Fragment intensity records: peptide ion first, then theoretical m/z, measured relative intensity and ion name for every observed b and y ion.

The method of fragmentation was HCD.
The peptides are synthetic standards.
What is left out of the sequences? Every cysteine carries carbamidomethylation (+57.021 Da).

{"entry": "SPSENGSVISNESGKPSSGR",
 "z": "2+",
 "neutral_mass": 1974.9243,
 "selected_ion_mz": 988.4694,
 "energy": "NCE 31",
 "moz": [175.119, 185.092, 232.140, 272.124, 319.172, 401.167, 406.204, 503.257, 515.210, 572.231, 631.352, 688.374, 731.368, 758.332, 775.406, 788.390, 852.911, 871.416, 896.427, 904.448, 944.953, 1018.491, 1105.523, 1201.533, 1218.607, 1317.676, 1404.708, 1461.729, 1473.682, 1575.772, 1791.847],
 "RelativeIntensity": [40, 100, 40, 50, 60, 70, 40, 999, 60, 60, 70, 140, 30, 70, 230, 50, 60, 60, 70, 90, 90, 150, 739, 40, 539, 180, 140, 180, 30, 170, 70],
 "assignment": ["y1", "b2", "y2", "b3", "y3", "b4", "y4", "y5", "b5", "b6", "y6", "y7", "y15²⁺", "b8", "y8", "y16²⁺", "y17²⁺", "b9", "y18²⁺", "y9", "y19²⁺", "y10", "y11", "b12", "y12", "y13", "y14", "y15", "b15", "y16", "y18"]}

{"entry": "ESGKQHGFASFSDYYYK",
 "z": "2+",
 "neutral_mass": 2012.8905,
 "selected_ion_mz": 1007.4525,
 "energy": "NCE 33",
 "moz": [147.113, 310.176, 402.198, 473.239, 530.257, 636.303, 667.316, 689.805, 724.337, 742.828, 751.330, 771.336, 838.362, 852.868, 870.904, 871.406, 899.415, 934.400, 942.443, 942.931, 985.430, 1029.475, 1072.462, 1143.499, 1176.543, 1263.575, 1290.568, 1347.589, 1378.602, 1484.648, 1541.666, 1704.729],
 "RelativeIntensity": [320, 999, 90, 480, 220, 529, 260, 320, 110, 100, 120, 250, 160, 190, 40, 170, 100, 90, 170, 150, 140, 40, 250, 220, 80, 30, 120, 490, 190, 300, 100, 50],
 "assignment": ["y1", "y2", "b4", "y3", "b5", "y4", "b6", "b13²⁺", "b7", "y12²⁺", "y5", "b14²⁺", "y6", "b15²⁺", "y14²⁺", "b8", "y15²⁺", "b16²⁺", "b9", "y16²⁺", "y7", "b10", "y8", "y9", "b11", "b12", "y10", "y11", "b13", "y12", "b14", "b15"]}

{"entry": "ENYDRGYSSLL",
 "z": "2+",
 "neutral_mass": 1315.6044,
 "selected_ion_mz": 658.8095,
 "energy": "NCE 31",
 "moz": [132.102, 244.093, 245.186, 332.218, 449.688, 493.204, 678.284, 735.306, 795.436, 898.369, 910.463, 985.401, 1072.433, 1185.517, 1187.569],
 "RelativeIntensity": [367, 122, 347, 20, 20, 41, 61, 61, 51, 184, 122, 184, 999, 224, 20],
 "assignment": ["y1", "b2", "y2", "y3", "b7²⁺", "b8²⁺", "b5", "b6", "y7", "b7", "y8", "b8", "b9", "b10", "y10"]}

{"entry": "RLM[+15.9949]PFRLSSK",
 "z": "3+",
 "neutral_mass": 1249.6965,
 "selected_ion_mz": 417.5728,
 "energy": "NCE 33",
 "moz": [147.113, 209.118, 234.145, 270.192, 321.177, 369.219, 409.229, 417.228, 417.745, 434.261, 465.771, 509.287, 552.803, 590.362, 661.349, 737.430, 817.450, 834.483],
 "RelativeIntensity": [999, 341, 390, 658, 341, 97, 439, 877, 390, 219, 97, 585, 317, 97, 73, 244, 146, 268],
 "assignment": ["y1", "b3²⁺", "y2", "b2", "y3", "y6²⁺", "b6²⁺", "b3", "y7²⁺", "y4", "b7²⁺", "b8²⁺", "b9²⁺", "y5", "b5", "y6", "b6", "y7"]}